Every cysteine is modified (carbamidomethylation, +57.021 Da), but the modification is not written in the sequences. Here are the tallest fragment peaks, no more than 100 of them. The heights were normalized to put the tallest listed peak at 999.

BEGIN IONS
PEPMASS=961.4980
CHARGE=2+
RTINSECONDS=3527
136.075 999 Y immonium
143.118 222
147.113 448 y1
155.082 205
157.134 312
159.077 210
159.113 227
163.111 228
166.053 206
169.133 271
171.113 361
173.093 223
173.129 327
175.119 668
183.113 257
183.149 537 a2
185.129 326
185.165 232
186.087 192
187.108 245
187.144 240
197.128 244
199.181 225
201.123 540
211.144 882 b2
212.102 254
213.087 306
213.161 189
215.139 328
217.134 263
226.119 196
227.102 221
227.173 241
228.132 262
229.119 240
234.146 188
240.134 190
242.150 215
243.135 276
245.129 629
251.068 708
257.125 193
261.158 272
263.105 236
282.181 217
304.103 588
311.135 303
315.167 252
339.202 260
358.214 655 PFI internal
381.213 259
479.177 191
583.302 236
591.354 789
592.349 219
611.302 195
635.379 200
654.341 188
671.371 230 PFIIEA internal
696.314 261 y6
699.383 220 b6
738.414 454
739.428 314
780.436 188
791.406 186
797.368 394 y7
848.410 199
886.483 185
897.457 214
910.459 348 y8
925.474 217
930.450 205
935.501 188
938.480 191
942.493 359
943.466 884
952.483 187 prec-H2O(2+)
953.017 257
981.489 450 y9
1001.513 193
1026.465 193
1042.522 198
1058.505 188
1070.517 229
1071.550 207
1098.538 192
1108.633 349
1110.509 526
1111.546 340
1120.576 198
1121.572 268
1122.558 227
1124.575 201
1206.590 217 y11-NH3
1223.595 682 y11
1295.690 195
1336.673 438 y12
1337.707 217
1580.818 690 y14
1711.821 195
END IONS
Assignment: IPMPFIIEALTGYDVDK
Chance of being right: 99%
PTMs: none; Mass error: -4.8 ppm; Intensity explained: 25%; Bonds covered: 9 of 16; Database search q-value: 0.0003; Order not shown by the fragments: I1-P2, P4-F5, I7-E8, G12-D16

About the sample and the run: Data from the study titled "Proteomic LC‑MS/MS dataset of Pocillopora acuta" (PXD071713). organism=Pocillopora acuta. Conditions of this sample: material: whole larvae (pool of 10); time: planula larva. Proteins were digested with trypsin. How were the spectra acquired? On Q Exactive HF, using HCD.